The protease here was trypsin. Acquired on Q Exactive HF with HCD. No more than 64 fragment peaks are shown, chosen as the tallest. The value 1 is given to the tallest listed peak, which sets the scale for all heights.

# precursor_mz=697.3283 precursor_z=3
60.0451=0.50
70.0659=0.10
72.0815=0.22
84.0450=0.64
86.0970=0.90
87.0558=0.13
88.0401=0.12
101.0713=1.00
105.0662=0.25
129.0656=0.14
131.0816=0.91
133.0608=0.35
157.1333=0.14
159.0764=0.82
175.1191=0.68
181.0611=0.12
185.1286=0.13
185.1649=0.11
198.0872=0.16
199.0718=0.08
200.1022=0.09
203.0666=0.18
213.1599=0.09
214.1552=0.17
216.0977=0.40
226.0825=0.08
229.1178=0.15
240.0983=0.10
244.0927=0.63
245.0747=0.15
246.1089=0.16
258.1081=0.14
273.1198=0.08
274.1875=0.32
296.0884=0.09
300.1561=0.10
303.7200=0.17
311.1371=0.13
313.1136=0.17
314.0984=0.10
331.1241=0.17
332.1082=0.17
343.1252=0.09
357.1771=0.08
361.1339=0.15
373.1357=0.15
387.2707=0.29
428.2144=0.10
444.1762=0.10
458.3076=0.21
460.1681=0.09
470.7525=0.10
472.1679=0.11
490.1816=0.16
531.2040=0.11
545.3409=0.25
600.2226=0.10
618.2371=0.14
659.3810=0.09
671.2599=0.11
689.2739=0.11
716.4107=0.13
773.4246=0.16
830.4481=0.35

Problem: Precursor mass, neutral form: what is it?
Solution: 2088.963 Da, calculated as (m/z − 1.00728) × 3.

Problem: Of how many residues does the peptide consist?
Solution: The peptide has 21 residues.

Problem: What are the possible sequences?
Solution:
1. SASDEQALDQSQGGGNSALVR 99%

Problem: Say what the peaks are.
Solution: {"60.0451": "a1", "72.0815": "Imm-V", "84.0450": "Imm-E-H2O", "86.0970": "Imm-L/I", "87.0558": "Imm-N", "88.0401": "Imm-D", "101.0713": "Imm-Q", "131.0816": "a2", "157.1333": "internal AL-CO", "159.0764": "b2", "175.1191": "y1", "185.1286": "internal AL", "185.1649": "internal LV-CO", "198.0872": "internal QS-H2O", "200.1022": "internal QA", "203.0666": "internal SD", "213.1599": "internal LV", "216.0977": "internal QS", "229.1178": "internal LD", "240.0983": "internal EQ-H2O", "244.0927": "internal DQ", "245.0747": "internal DE", "246.1089": "b3", "258.1081": "internal EQ", "273.1198": "internal SQG", "274.1875": "y2", "300.1561": "internal ALD", "313.1136": "internal DQS-H2O", "314.0984": "internal SDE-H2O", "331.1241": "internal DQS", "332.1082": "internal SDE", "343.1252": "b4-H2O", "357.1771": "internal LDQ", "361.1339": "b4", "373.1357": "internal DEQ", "387.2707": "y3", "428.2144": "internal QALD", "444.1762": "internal DEQA", "458.3076": "y4", "460.1681": "internal SDEQ", "470.7525": "y10-H2O^2", "472.1679": "b5-H2O", "490.1816": "b5", "545.3409": "y5", "600.2226": "b6-H2O", "618.2371": "b6", "659.3810": "y6", "671.2599": "b7-H2O", "689.2739": "b7", "716.4107": "y7", "773.4246": "y8", "830.4481": "y9"}

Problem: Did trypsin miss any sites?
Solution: Zero.

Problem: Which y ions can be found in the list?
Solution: y1, y2, y3, y4, y5, y6, y7, y8 and y9.

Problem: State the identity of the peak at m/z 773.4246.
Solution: What appears at m/z 773.4246 is y8, namely the last 8 residues (GGNSALVR), charge 1+.